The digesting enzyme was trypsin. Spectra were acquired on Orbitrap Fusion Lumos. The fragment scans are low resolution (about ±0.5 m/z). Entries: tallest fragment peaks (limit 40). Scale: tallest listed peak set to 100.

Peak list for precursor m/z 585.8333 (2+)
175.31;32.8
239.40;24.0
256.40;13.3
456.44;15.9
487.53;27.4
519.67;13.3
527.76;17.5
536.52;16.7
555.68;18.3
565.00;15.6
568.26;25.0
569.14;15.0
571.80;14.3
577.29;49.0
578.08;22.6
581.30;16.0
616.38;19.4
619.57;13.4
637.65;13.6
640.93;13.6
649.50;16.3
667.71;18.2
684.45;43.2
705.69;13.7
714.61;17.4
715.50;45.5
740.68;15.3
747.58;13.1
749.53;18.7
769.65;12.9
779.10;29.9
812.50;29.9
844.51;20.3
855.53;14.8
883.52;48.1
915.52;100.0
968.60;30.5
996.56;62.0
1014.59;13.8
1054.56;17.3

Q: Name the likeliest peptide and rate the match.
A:
- VRAEVEQALR 99%

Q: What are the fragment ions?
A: 175.31: y1, 456.44: b4, 536.52: y9^2+, 577.29: prec-H2O^2+, 616.38: y5, 684.45: b6, 715.50: y6, 812.50: b7, 844.51: y7, 855.53: a8, 883.52: b8, 915.52: y8, 996.56: b9

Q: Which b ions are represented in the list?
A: b4, b6, b7, b8 and b9.

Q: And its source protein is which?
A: Alpha-internexin (INA, A0A6J0TDK1), residues 172 to 181.

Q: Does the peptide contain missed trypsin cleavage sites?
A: 1, namely after R2.

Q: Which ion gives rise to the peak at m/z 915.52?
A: The peak at m/z 915.52 is y8: the last 8 residues (AEVEQALR), charge 1+.